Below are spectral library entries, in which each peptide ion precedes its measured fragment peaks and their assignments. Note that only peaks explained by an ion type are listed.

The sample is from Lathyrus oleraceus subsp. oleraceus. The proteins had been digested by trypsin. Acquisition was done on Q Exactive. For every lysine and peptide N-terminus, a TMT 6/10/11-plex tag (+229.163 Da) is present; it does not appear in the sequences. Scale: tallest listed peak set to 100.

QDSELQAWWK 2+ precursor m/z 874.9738
> (159.092;19) = imm(W)
> (230.170;100) = tag ion
> (314.098;3) = int(DSE-H2O)
> (330.234;11) = a1+
> (332.109;3) = int(DSE)
> (358.229;19) = b1+
> (376.276;44) = y1+
> (473.256;43) = b2+
> (532.293;4) = a3+
> (560.287;15) = b3+
> (562.355;41) = y2+
> (661.336;17) = a4+
> (671.319;5) = b4-H2O+
> (672.307;3) = b4-NH3+
> (689.331;53) = b4+
> (748.433;27) = y3+
> (774.420;12) = a5+
> (802.414;29) = b5+
> (902.478;11) = a6+
> (930.474;60) = b6+
> (947.530;3) = y5+
> (973.508;3) = a7+
> (1001.510;33) = b7+
> (1060.616;3) = y6+
> (1159.597;4) = a8+
> (1187.592;3) = b8+
> (1276.682;4) = y8+
> (1748.937;10) = parent+
Conf.: 0.99